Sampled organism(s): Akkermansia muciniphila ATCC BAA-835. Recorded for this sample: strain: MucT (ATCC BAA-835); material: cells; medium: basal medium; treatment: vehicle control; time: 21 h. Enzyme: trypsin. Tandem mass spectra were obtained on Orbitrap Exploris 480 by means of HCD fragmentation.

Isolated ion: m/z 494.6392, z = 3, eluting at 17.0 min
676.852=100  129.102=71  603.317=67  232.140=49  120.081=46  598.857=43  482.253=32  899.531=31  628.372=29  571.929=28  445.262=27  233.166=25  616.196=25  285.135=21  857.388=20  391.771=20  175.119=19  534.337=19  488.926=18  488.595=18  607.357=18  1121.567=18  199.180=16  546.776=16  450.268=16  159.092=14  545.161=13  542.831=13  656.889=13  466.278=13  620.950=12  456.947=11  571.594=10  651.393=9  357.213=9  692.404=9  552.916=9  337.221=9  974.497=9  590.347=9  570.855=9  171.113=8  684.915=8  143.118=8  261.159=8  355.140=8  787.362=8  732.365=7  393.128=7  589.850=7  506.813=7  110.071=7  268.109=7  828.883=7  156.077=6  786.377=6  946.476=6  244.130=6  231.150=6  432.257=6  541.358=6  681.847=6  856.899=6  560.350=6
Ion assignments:
y1+ 175.12
a2+ 199.18
y5++ 337.22
y3+ 432.26
y7++ 450.27
y11+++ 456.95
y8++ 506.81
y4+ 560.35
y9++ 570.86
y10++ 628.37
y11++ 684.92
y7+ 899.53
Peptide call: LLDKLPEIKKER
Confidence in the match: highly likely, 90%
Modifications: none
Chemical formula: C67H120N18O19
Theoretical neutral mass: 1480.8977 Da
Precursor mass error: -1.3 ppm
Cleavages seen: 9 of 11
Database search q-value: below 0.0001
Protein: Thioredoxin domain-containing protein (Amuc_1484, B2UL33)
Position in protein: 299-310
Precursor neutral mass: 1480.896 Da